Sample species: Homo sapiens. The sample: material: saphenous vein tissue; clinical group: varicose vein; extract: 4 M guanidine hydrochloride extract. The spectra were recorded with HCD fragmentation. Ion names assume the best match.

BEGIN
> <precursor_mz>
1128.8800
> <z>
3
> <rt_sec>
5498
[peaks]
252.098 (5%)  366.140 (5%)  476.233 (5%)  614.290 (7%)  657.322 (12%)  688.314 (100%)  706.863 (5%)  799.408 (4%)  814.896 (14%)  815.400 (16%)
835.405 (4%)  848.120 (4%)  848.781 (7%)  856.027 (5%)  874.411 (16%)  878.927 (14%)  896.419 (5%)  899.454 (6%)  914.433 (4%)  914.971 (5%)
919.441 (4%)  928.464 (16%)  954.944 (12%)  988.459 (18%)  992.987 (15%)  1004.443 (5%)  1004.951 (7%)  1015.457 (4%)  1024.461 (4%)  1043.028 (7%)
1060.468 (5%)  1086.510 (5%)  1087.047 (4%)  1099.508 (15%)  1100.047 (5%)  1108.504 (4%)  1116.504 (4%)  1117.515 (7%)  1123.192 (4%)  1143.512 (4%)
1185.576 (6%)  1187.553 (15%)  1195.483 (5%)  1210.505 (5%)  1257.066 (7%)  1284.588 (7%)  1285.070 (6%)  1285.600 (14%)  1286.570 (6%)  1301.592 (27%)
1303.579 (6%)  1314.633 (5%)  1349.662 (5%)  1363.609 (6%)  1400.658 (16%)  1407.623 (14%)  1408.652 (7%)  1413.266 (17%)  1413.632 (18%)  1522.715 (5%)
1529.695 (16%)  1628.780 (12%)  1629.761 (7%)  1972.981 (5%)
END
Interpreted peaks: y4 at 476.233; y6 at 688.314; y8 at 874.411; y9 at 988.459; y10 at 1116.504; y11 at 1187.553; y12 at 1301.592; y13 at 1400.658; y14 at 1529.695; b6 at 799.408; b10 at 1185.576; b11++ at 657.322; b12++ at 706.863; b14 at 1628.780; b14++ at 814.896; b15++ at 878.927; b17++ at 992.987; y10-NH3 at 1099.508; y12-NH3 at 1284.588; y26-H2O++ at 1413.632; b16-H2O++ at 919.441; p-NH3+++ at 1123.192; b14++ iso1 at 815.400
Rank 1: RQKQEEESLGQVTDQVEVNAQNSVPDEEAK
Estimated confidence: 0.99
Calculated mass: 3383.6077 Da
Bonds covered: 15 of 29
Protein's organism: Homo sapiens
Precursor neutral mass: 3383.618 Da